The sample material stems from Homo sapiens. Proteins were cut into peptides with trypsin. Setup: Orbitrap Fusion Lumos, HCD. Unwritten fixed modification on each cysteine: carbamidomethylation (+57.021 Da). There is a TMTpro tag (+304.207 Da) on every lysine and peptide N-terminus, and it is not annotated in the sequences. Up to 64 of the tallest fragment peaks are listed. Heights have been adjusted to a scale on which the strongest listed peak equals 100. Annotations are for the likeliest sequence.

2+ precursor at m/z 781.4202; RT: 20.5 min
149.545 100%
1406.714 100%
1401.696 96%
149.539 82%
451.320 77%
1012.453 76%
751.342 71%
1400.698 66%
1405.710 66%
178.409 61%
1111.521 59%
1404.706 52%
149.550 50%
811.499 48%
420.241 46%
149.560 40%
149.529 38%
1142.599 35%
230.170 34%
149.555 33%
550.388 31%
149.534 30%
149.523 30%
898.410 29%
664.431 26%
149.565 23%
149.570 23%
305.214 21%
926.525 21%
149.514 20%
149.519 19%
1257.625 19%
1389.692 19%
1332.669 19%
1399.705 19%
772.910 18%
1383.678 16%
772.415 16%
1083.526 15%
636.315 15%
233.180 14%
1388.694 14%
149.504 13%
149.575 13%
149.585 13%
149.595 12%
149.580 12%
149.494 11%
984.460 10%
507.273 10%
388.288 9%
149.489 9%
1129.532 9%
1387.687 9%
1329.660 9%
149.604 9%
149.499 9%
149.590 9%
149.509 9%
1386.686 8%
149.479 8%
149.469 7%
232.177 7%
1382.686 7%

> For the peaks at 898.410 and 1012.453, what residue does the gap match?
A difference of 114.043 is observed; it matches asparagine (N), residue mass 114.043.

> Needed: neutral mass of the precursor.
1560.826 Da, obtained as 2 × (m/z − 1.00728).

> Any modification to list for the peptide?
Nope.

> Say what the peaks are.
305.214: tag ion
420.241: b1
451.320: y1
507.273: b2
550.388: y2
636.315: b3
664.431: y3
751.342: b4
772.415: prec-H2O++
772.910: prec-NH3++
811.499: y4
898.410: b5
926.525: y5
984.460: a6
1012.453: b6
1083.526: a7
1111.521: b7
1142.599: y7

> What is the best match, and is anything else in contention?
DSEDFNVK
Posterior probability: 99%
Other candidates: none found

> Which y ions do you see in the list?
y1, y2, y3, y4, y5 and y7.

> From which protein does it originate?
tRNA pseudouridine(38/39) synthase (PUS3, Q9BZE2), residues 141 to 148.

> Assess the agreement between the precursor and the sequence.
The error is -1.4 ppm, given a calculated m/z of 781.4213.